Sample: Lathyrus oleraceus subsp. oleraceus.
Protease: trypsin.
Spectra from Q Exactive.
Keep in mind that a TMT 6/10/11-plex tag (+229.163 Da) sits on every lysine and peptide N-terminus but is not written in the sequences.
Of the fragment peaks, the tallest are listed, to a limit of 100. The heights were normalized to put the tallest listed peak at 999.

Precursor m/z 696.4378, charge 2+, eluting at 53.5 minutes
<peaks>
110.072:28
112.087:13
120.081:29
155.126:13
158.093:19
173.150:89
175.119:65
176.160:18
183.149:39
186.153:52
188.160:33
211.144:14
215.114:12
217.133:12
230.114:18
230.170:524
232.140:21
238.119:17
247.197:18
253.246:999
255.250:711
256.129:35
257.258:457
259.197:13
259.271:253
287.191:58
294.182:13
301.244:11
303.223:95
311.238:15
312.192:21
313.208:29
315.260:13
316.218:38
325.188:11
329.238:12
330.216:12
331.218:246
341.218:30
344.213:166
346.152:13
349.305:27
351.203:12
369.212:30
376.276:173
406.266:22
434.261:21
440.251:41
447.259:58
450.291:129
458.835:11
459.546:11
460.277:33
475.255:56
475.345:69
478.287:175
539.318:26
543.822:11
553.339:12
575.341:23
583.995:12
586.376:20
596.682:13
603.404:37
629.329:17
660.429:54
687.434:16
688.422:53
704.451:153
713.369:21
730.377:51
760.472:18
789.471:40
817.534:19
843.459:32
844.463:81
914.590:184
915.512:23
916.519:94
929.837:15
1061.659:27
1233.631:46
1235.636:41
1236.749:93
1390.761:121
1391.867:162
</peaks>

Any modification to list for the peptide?
No reportable modification.

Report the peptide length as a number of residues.
Number of residues: 8.

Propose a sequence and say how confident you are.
{"TFPITQVK": "99%"}

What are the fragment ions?
376.276: y1
475.345: y2
603.404: y3
704.451: y4
817.534: y5
914.590: y6
1061.659: y7
331.218: b1
478.287: b2
575.341: b3
688.422: b4
789.471: b5
586.376: y3-NH3
344.213: y4-NH3++
460.277: b2-H2O
303.223: a1
450.291: a2
660.429: a4
687.434: precursor-H2O++
1391.867: precursor
294.182: int PIT-H2O
312.192: int PIT
440.251: int PITQ
539.318: int PITQV
120.081: imm(F)
230.170: whole tag
Probably mixed in: NMPGTIIAMGR [z=2] - y1 175.119, y2 232.140, b2 475.255, b4 629.329, b5 730.377, b6 843.459, y9 915.512